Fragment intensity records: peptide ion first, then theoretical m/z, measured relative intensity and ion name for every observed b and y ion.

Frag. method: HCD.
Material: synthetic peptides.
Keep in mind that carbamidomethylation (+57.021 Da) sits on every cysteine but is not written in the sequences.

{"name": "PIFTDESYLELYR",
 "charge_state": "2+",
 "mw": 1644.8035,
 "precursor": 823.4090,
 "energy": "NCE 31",
 "moz": [175.1190, 211.1441, 338.1823, 358.2125, 451.2664, 459.2602, 472.2478, 574.2871, 580.3090, 594.2826, 693.3930, 774.8827, 856.4564, 943.4883, 1072.5310, 1187.5579, 1288.6056, 1435.6740],
 "int": [5966, 9999, 548, 1545, 1938, 250, 117, 2165, 1148, 134, 1367, 71, 1345, 4165, 784, 3916, 5175, 9057],
 "ann": ["y1", "b2", "y2", "b3", "y3", "b4", "y7²⁺", "b5", "y4", "y9²⁺", "y5", "y12²⁺", "y6", "y7", "y8", "y9", "y10", "y11"]}

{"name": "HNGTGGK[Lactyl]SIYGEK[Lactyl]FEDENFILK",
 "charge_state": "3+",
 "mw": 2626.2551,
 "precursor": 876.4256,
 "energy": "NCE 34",
 "moz": [147.1128, 155.0689, 252.1091, 260.1969, 309.1306, 362.6723, 373.2809, 406.1883, 410.1783, 439.7346, 467.1997, 504.2558, 520.3494, 524.2212, 544.2620, 634.3923, 677.8481, 724.3373, 763.4349, 811.3693, 878.4618, 924.4534, 1007.5044, 1087.5167, 1144.5382, 1154.5729, 1245.6053, 1273.5808, 1354.6890, 1473.6969, 1483.7314, 1540.7529, 1703.8163],
 "int": [4360, 806, 2614, 5859, 622, 1328, 2876, 1465, 1100, 640, 809, 769, 1819, 1362, 347, 2080, 454, 5634, 2759, 6967, 7494, 7748, 8290, 5019, 1660, 9999, 1040, 5673, 2610, 1361, 845, 2646, 991],
 "ann": ["y1", "b3²⁺", "b2", "y2", "b3", "b7²⁺", "y3", "b8²⁺", "b4", "y7²⁺", "b5", "y8²⁺", "y4", "b6", "b10²⁺", "y5", "y10²⁺", "b7", "y6", "b8", "y7", "b9", "y8", "b10", "b11", "y9", "y21²⁺", "b12", "y10", "b13", "y11", "y12", "y13"]}

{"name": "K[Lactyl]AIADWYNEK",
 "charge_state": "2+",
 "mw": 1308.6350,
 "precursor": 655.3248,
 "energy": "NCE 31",
 "moz": [147.1128, 272.1605, 276.1554, 379.1976, 385.2445, 390.1983, 456.2816, 553.2617, 571.3086, 582.2720, 739.3409, 757.3879, 854.3679, 920.4512, 925.4050, 1038.4891, 1109.5262],
 "int": [1227, 9999, 688, 23, 5288, 3010, 627, 2146, 255, 399, 3591, 114, 3069, 15, 6684, 6782, 2536],
 "ann": ["y1", "b2", "y2", "b6²⁺", "b3", "y3", "b4", "y4", "b5", "b9²⁺", "y5", "b6", "y6", "b7", "y7", "y8", "y9"]}

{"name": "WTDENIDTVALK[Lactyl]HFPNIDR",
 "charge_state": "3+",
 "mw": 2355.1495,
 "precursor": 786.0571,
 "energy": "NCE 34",
 "moz": [175.1190, 288.1343, 290.1459, 403.1612, 449.7301, 517.2729, 549.7881, 606.3302, 614.3256, 641.8488, 741.9068, 761.3940, 799.4203, 855.9623, 898.4530, 912.9838, 977.5051, 1035.0186, 1085.5424, 1098.5691, 1211.6531, 1282.6902, 1381.7587, 1482.8064, 1597.8333],
 "int": [4724, 1203, 911, 501, 967, 273, 943, 542, 9999, 1211, 1490, 6171, 2829, 915, 7729, 829, 382, 1061, 1031, 5014, 2866, 5742, 1533, 1262, 2080],
 "ann": ["y1", "b2", "y2", "b3", "y7²⁺", "y4", "y8²⁺", "y9²⁺", "y5", "y10²⁺", "y12²⁺", "y6", "y13²⁺", "y14²⁺", "y7", "y15²⁺", "y16²⁺", "y17²⁺", "y18²⁺", "y8", "y9", "y10", "y11", "y12", "y13"]}

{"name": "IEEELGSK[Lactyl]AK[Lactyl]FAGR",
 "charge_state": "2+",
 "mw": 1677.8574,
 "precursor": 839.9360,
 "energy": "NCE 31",
 "moz": [175.1190, 232.1404, 243.1339, 303.1775, 372.1765, 450.2459, 461.2613, 501.2191, 504.7773, 515.2586, 533.2880, 589.8300, 614.3032, 615.3167, 650.3621, 654.3513, 671.3246, 721.3992, 724.3694, 758.3567, 783.3939, 921.5153, 1008.5472, 1029.5099, 1065.5687, 1178.6528, 1307.6954, 1436.7380, 1565.7805],
 "int": [1444, 2737, 5859, 1933, 2834, 3010, 74, 3047, 226, 83, 353, 748, 624, 360, 2096, 366, 76, 3728, 160, 67, 140, 1626, 2276, 122, 9999, 2815, 788, 1005, 284],
 "ann": ["y1", "y2", "b2", "y3", "b3", "y4", "y7²⁺", "b4", "y8²⁺", "b9²⁺", "y9²⁺", "y10²⁺", "b5", "b10²⁺", "y5", "y11²⁺", "b6", "y6", "b12²⁺", "b7", "y13²⁺", "y7", "y8", "b9", "y9", "y10", "y11", "y12", "y13"]}

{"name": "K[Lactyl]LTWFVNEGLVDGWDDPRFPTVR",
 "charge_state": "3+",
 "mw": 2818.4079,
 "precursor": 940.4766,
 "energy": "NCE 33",
 "moz": [175.1190, 314.2074, 415.2551, 436.7587, 472.2878, 494.2722, 601.3344, 619.3562, 673.3360, 730.8495, 748.4028, 780.3837, 836.9257, 865.4365, 872.5101, 929.9578, 986.9792, 1036.5134, 1110.0476, 1203.0873, 1253.6111, 1310.1532, 1345.6648],
 "int": [1376, 2705, 3269, 7499, 594, 171, 181, 535, 3415, 303, 88, 475, 274, 1175, 9999, 439, 1521, 1564, 1609, 800, 1236, 124, 537],
 "ann": ["y1", "b2", "b3", "y7²⁺", "y4", "y8²⁺", "b4", "y5", "y11²⁺", "y12²⁺", "b5", "y13²⁺", "y14²⁺", "y15²⁺", "y7", "y16²⁺", "y17²⁺", "y18²⁺", "y19²⁺", "y20²⁺", "y21²⁺", "y22²⁺", "y11"]}

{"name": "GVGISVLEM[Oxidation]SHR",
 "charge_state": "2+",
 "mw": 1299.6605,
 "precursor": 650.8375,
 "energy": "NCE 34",
 "moz": [157.0972, 175.1190, 214.1186, 327.2027, 399.2099, 414.2347, 444.2238, 487.7398, 546.2453, 572.7926, 675.2879, 788.3719, 887.4404, 974.4724, 1144.5779],
 "int": [9999, 6488, 2893, 488, 745, 410, 658, 742, 631, 363, 1299, 3034, 1160, 4764, 636],
 "ann": ["b2", "y1", "b3", "b4", "y3", "b5", "y7²⁺", "y8²⁺", "y4", "y10²⁺", "y5", "y6", "y7", "y8", "y10"]}

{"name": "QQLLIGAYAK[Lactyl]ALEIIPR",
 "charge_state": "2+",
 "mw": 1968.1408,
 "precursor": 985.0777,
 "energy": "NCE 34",
 "moz": [175.1190, 257.1244, 272.1717, 370.2085, 385.2558, 483.2926, 498.3398, 596.3766, 627.3824, 724.4352, 740.4665, 811.5036, 887.4985, 958.5356, 1011.6197, 1082.6569, 1229.6888, 1245.7201, 1316.7572, 1373.7787, 1486.8628, 1599.9469, 1713.0309],
 "int": [484, 2127, 1752, 2376, 800, 951, 889, 181, 616, 98, 566, 1121, 31, 45, 1175, 1831, 41, 2447, 1568, 9999, 4296, 1977, 1169],
 "ann": ["y1", "b2", "y2", "b3", "y3", "b4", "y4", "b5", "y5", "b7", "y6", "y7", "b8", "b9", "y8", "y9", "b11", "y10", "y11", "y12", "y13", "y14", "y15"]}

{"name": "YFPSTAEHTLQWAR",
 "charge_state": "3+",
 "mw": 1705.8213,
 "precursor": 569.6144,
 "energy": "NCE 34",
 "moz": [175.1190, 246.1561, 311.1390, 432.2354, 456.2459, 520.7672, 556.2858, 560.2939, 606.8096, 650.3256, 673.3780, 698.8521, 772.3862, 774.4257, 911.4846, 1040.5272, 1111.5643, 1212.6119, 1299.6440],
 "int": [4338, 1437, 2434, 3491, 3857, 623, 1827, 4895, 4155, 8549, 5834, 9403, 301, 9423, 9999, 5263, 3010, 2020, 2236],
 "ann": ["y1", "y2", "b2", "y3", "y7²⁺", "y8²⁺", "y9²⁺", "y4", "y10²⁺", "y11²⁺", "y5", "y12²⁺", "y13²⁺", "y6", "y7", "y8", "y9", "y10", "y11"]}

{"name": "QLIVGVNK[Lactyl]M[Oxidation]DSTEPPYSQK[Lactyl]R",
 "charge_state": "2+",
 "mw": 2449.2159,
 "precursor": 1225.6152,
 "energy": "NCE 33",
 "moz": [175.1190, 375.2350, 503.2936, 590.3256, 850.4418, 947.4945, 1076.5371, 1177.5848, 1186.6136, 1264.6168, 1379.6438, 1526.6792],
 "int": [865, 409, 584, 1312, 455, 9999, 912, 628, 169, 626, 637, 404],
 "ann": ["y1", "y2", "y3", "y4", "y6", "y7", "y8", "y9", "b10", "y10", "y11", "y12"]}